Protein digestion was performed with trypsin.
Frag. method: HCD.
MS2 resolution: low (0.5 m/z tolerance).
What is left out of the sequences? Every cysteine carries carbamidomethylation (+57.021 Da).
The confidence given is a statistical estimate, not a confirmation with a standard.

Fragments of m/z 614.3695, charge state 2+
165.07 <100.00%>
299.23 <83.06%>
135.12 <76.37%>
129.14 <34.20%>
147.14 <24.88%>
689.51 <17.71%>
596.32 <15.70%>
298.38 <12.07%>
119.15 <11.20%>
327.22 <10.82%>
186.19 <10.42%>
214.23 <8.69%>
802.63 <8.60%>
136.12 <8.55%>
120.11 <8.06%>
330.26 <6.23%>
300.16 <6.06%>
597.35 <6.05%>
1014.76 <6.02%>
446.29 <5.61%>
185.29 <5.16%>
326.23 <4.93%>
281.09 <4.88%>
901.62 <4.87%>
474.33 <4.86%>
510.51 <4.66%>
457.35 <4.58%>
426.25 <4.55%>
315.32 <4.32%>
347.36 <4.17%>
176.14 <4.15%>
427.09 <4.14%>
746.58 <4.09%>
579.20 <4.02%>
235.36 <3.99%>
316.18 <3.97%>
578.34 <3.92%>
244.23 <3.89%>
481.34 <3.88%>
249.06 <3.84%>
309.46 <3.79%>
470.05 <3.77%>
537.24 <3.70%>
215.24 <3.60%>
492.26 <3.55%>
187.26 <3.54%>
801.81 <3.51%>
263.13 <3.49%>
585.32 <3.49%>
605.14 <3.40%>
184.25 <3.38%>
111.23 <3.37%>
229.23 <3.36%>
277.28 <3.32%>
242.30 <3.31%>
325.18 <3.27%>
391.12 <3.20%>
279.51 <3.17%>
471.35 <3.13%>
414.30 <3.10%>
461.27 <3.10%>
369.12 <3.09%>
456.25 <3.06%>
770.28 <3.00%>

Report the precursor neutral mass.
The m/z less the proton mass (1.00728), all multiplied by 2, is 1226.724 Da.

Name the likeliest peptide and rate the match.
NVLVLGGEVLSK, 0.99

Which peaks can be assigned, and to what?
129.14 → y(1)-H2O
147.14 → y(1)
186.19 → a(2)
214.23 → b(2)
299.23 → a(3)
327.22 → b(3)
330.26 → y(3)-NH3
347.36 → y(3)
426.25 → b(4)
446.29 → y(4)
596.32 → b(6)
597.35 → b(6) 13C
689.51 → y(7)
802.63 → y(8)
901.62 → y(9)
1014.76 → y(10)

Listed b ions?
b2, b3, b4 and b6.

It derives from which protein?
Beta-ketoacyl-[acyl-carrier-protein] synthase III 1 (fabH1, Q9RT23), residues 134 to 145.

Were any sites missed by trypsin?
Zero.